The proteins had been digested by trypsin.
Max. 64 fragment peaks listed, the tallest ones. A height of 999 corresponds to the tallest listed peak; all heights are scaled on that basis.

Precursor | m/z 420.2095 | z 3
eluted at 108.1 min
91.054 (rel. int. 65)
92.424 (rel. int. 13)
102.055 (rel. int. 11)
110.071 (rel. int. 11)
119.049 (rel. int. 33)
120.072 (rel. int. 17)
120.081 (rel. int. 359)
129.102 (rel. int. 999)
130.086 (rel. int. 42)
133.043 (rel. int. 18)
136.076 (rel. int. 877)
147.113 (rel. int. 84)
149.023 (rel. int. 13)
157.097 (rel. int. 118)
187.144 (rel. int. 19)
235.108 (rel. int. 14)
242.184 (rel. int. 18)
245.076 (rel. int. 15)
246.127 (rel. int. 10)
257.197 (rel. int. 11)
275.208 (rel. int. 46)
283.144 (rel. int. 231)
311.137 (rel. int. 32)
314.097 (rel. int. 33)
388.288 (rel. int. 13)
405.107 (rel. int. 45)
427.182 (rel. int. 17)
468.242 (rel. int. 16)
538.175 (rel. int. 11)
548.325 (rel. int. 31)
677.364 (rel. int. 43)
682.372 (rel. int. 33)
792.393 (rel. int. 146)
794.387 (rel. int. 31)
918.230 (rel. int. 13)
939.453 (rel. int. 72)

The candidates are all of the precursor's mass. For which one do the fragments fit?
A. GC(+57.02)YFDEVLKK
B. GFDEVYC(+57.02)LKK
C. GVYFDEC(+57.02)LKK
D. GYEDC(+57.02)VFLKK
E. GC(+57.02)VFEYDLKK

Select C (GVYFDEC(+57.02)LKK). Matched ions (b and y): 3 for A, 4 for B, 8 for C, 3 for D and 3 for E.

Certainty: 99%
Fragment ions: 147.113 y1, 275.208 y2, 388.288 y3, 548.325 y4, 677.364 y5, 792.393 y6, 939.453 y7, 157.097 b2, 130.086 y1-NH3, 257.197 y2-H2O, 129.102 a2, 242.184 int. LK, 245.076 int. DE, 283.144 int. YF-CO, 311.137 int. YF, 405.107 int. DEC(+57.02), 102.055 E immonium, 120.081 F immonium, 133.043 C(cam) immonium, 136.076 Y immonium